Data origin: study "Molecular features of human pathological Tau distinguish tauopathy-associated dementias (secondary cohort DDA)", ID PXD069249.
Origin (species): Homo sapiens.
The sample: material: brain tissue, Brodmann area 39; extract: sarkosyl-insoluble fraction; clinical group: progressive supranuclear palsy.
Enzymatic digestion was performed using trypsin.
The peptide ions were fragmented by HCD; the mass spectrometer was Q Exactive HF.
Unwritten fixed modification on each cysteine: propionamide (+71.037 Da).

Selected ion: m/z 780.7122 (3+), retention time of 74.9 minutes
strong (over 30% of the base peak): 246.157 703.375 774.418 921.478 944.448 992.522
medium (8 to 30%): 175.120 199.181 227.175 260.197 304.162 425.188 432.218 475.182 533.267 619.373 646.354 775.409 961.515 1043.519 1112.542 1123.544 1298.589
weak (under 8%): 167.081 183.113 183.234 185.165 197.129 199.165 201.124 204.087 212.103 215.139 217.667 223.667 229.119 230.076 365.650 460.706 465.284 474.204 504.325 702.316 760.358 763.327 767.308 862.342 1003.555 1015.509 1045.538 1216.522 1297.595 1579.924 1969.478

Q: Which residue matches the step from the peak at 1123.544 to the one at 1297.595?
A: The distance between the peaks is 174.051, which fits the residue mass of cysteine (C) with propionamide, 174.046.

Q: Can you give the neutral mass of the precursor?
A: 2339.115 Da; that is (m/z − 1.00728) times 3.

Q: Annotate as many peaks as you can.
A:
y1+	175.120
int. LT-H2O	197.129
int. LD-CO	201.124
int. LT	215.139
int. LD	229.119
int. DN	230.076
y2+	246.157
y4+	432.218
int. CALD	474.204
y5+	533.267
y6+	646.354
y7+	703.375
y8+	774.418
y9+	921.478
b8+	944.448
y10+	992.522
b9+	1043.519
y11+	1123.544
y12+	1297.595
y12+ isotope	1298.589

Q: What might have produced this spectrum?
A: KICALDDNVCMAFAGLTADAR 0.99

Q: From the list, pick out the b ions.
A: b8 and b9.

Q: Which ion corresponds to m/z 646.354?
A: The signal at m/z 646.354 corresponds to y6+, namely the last 6 residues (LTADAR), charge 1+.